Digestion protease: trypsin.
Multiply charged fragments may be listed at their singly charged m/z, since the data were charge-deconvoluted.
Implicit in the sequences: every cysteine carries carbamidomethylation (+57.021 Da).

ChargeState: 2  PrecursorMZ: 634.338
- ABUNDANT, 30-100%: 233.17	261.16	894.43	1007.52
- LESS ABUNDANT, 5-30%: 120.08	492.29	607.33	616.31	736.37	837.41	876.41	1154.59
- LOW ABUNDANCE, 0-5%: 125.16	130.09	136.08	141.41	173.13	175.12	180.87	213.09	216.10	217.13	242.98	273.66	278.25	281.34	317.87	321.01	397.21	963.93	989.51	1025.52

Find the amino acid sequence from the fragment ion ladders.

For precursor m/z 634.338 and charge 2+: neutral mass 1266.661 Da.

y ladder, starting at 19.018 for water plus a proton, read from the C-terminus:
y1 175.12: +156.10 = R
y? 492.29: +317.17 = a stretch of undetermined residues
y? 607.33: +115.04 = D
y? 736.37: +129.04 = E
y? 837.41: +101.04 = T
y? 894.43: +57.02 = G
y? 1007.52: +113.09 = L/I
y? 1154.59: +147.07 = F
What remains between the final y ion and the whole peptide (MH+)? 113.08 = L/I

From these steps alone: LFLGTED{317.17}R. Each L may be isoleucine.

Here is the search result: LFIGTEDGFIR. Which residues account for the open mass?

- GFI: calculated 317.174, observed 317.17
The whole peptide comes to 1266.661 Da, against 1266.661 measured.

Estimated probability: 0.99
Fragment assignments:
* 894.43 = y8
* 1007.52 = y9
* 233.17 = a2
* 261.16 = b2
* 120.08 = Imm-F
* 492.29 = y4
* 837.41 = y7
* 736.37 = y6
* 607.33 = y5
* 1154.59 = y10
* 989.51 = y9-H2O
* 175.12 = y1